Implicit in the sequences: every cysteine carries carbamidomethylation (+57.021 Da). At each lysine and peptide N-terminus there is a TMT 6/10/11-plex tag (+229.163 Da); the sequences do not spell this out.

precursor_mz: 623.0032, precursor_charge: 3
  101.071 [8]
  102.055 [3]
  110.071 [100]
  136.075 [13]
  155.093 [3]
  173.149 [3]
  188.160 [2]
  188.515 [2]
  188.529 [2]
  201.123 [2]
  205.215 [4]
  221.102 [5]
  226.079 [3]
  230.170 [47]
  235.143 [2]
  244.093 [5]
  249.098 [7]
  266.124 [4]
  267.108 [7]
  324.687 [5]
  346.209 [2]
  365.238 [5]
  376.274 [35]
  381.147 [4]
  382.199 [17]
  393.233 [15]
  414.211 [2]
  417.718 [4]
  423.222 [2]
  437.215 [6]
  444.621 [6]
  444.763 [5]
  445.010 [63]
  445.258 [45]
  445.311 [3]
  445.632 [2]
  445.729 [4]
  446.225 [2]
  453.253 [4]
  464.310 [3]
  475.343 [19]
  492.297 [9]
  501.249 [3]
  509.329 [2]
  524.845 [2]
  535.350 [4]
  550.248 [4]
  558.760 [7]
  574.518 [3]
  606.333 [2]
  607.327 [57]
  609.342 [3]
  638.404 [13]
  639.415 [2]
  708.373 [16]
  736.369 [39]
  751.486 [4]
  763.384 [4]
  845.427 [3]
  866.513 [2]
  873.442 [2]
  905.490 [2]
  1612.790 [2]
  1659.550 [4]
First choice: YVDEHQDLYVK
Assignment confidence: 0.99
Modified residues: only the fixed ones
Monoisotopic mass: 1865.9929 Da
Cleavages seen: 10 of 10
Observed mass: 1865.988 Da
Residues the ladder does not order: none
Fragment matches: 110.071 [Imm-H] | 607.327 [b_3] | 230.170 [cleaved tag] | 736.369 [b_4] | 376.274 [y_1] | 475.343 [y_2] | 708.373 [a_4] | 393.233 [b_1] | 136.075 [Imm-Y] | 638.404 [y_3] | 492.297 [b_2] | 101.071 [Imm-Q] | 558.760 [b_7^2] | 267.108 [internal EH] | 249.098 [internal EH-H2O] | 437.215 [b_5^2] | 244.093 [internal QD] | 365.238 [a_1] | 550.248 [b_7-NH3^2] | 751.486 [y_4] | 381.147 [internal HQD] | 266.124 [internal HQ] | 102.055 [Imm-E] | 464.310 [a_2] | 845.427 [a_5] | 501.249 [b_6^2] | 866.513 [y_5] | 639.415 [y_3 iso1] | 873.442 [b_5]

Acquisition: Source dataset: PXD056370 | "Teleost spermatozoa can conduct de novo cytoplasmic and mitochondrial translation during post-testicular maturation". The sample originates from Sparus aurata. Protein cleavage by trypsin. Fragmentation was carried out by HCD.